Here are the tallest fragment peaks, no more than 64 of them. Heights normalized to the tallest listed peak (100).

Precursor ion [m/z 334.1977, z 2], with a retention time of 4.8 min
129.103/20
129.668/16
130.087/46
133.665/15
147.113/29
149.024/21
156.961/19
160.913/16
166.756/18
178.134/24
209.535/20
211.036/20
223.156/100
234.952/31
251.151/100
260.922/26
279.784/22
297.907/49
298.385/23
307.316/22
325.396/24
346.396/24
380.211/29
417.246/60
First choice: HLAAGAK (likely)
Precursor neutral mass: 666.381 Da
Peak annotations: 223.156 = a2; 251.151 = b2; 417.246 = y5; 130.087 = y1-17; 147.113 = y1; 129.103 = y1-18

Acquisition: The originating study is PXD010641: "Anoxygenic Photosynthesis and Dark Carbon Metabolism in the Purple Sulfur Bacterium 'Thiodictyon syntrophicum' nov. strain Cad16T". The biological source of the sample is Candidatus Thiodictyon syntrophicum str. Cad16. Cleaved with trypsin. The fragmentation method was HCD, and the measurements were made on Q Exactive.